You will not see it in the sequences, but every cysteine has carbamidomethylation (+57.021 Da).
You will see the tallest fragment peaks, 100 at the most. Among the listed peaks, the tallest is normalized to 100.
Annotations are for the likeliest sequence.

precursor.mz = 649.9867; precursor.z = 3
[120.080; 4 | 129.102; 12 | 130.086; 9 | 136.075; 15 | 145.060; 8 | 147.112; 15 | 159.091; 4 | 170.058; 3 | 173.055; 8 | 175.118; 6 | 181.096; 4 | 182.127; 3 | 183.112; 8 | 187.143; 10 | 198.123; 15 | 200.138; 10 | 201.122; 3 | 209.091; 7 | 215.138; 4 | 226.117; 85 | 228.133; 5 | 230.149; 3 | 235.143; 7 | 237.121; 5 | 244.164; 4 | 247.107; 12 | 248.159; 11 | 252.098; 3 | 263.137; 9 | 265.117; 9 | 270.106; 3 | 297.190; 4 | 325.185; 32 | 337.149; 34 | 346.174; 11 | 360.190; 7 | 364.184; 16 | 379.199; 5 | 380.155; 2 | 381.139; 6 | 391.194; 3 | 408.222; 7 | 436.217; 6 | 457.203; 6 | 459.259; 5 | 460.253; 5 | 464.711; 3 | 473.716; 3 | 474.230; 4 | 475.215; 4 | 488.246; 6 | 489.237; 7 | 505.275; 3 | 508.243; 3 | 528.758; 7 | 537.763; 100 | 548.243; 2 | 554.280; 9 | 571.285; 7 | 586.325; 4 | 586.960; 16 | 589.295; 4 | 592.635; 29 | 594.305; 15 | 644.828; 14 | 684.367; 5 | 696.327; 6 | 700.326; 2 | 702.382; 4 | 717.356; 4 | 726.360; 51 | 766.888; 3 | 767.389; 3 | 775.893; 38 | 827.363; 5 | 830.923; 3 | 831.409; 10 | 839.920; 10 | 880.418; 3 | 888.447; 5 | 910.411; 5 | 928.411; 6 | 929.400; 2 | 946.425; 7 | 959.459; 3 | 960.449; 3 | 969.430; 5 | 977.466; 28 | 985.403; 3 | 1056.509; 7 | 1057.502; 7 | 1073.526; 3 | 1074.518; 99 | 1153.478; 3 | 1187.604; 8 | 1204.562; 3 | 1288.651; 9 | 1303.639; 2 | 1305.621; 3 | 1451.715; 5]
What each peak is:
147.112  y1 +K
248.159  y2 +T
379.199  y3 +M
508.243  y4 +E
880.418  y7 +SRE
977.466  y8 +P
489.237  y8++
1074.518  y9 +P
537.763  y9++
1187.604  y10 +L
594.305  y10++
1288.651  y11 +T
644.828  y11++
1451.715  y12 +Y
726.360  y12++
775.893  y13++ +V
839.920  y14++ +Q
888.447  y15++ +P
592.635  y15+++
173.055  b1 +[+43.0058]-E
270.106  b2 +P
129.102  y1-H2O
130.086  y1-NH3
230.149  y2-H2O
181.096  y3-H2O++
959.459  y8-H2O
960.449  y8-NH3
1056.509  y9-H2O
1057.502  y9-NH3
528.758  y9-H2O++
717.356  y12-H2O++
766.888  y13-H2O++
830.923  y14-H2O++
831.409  y14-NH3++
252.098  b2-H2O
380.155  b3-H2O
381.139  b3-NH3
145.060  a1
187.143  int. TL-CO
198.123  int. PQ-CO
200.138  int. QV-CO
215.138  int. TL
226.117  int. PQ
228.133  int. QV
235.143  int. VY-CO
237.121  int. YT-CO
247.107  int. YT-H2O
263.137  int. VY
265.117  int. YT
325.185  int. PQV
346.174  int. VYT-H2O
364.184  int. VYT
391.194  int. QVY
488.246  int. PQVY
589.295  int. PQVYT
696.327  int. PPSREE
702.382  int. PQVYTL
136.075  imm Y
767.389  y13-H2O++ M+1
Rank 1: [+43.0058]-EPQVYTLPPSREEMTK - high, 85% / another sequence or form - very low, 15%
PTMs: carbamylation on the N-terminus
Molecular formula: C84H134N22O29S
Calculated mass: 1946.9408 Da
Mass error: -1.3 ppm
Explained intensity: 79%
Observed mass: 1946.938 Da

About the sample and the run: The sample under study is from Homo sapiens. Recorded for this sample: material: serum; clinical group: HLA-conferred type 1 diabetes risk; time: time of delivery. Cleavage enzyme: trypsin. Note that the data were acquired on Q Exactive HF with HCD fragmentation.